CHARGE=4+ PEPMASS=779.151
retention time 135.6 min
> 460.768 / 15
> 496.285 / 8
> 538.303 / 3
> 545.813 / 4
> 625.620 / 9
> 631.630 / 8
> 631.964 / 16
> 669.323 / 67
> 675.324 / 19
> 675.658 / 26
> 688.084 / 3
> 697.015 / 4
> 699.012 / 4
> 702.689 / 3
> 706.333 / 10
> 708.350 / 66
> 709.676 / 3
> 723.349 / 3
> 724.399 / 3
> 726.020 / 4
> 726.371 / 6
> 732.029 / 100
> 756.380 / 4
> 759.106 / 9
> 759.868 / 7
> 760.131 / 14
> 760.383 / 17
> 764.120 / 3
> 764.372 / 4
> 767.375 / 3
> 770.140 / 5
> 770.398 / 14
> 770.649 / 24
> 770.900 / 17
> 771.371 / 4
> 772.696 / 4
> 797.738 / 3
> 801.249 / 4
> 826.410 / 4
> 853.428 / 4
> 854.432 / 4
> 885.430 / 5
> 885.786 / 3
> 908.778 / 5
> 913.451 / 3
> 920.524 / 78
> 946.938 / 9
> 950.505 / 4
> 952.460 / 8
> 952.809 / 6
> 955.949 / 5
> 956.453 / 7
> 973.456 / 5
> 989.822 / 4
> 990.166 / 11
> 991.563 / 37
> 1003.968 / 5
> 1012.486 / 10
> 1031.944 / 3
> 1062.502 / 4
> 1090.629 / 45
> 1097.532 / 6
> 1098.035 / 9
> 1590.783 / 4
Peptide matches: {"QREEAEEGRPEVPGASSTLVAPVSVFMLK": "fairly confident, 90%"}
Mods: none
Formula: C135H221N37O45S
Calculated mass: 3112.5863 Da
Matched intensity: 58%
Cleavages seen: 9 of 28
Precursor neutral mass: 3112.575 Da
Marked peaks: 538.303: y4; 724.399: y6; 920.524: y8; 460.768: y8^2; 991.563: y9; 496.285: y9^2; 1090.629: y10; 545.813: y10^2; 955.949: b18^2; 1012.486: b19^2; 675.324: b19^3; 708.350: b20^3; 1097.532: b21^2; 732.029: b21^3; 764.372: b22^3; 826.410: b24^3; 989.822: b28^3; 946.938: b18-H2O^2; 1003.968: b19-NH3^2; 675.658: b19^3 M+1; 956.453: b18^2 M+1; 1098.035: b21^2 M+1

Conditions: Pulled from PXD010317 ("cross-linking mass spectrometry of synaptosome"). The sample material stems from Mus musculus. Recorded for this sample: run type: fraction series; strain: C57BL/6; material: hippocampus; extract: synaptosome fraction; treatment: DSSO cross-linking; fraction: SCX fraction 17. The proteins underwent trypsin digestion. Setup: LTQ Orbitrap Elite, CID.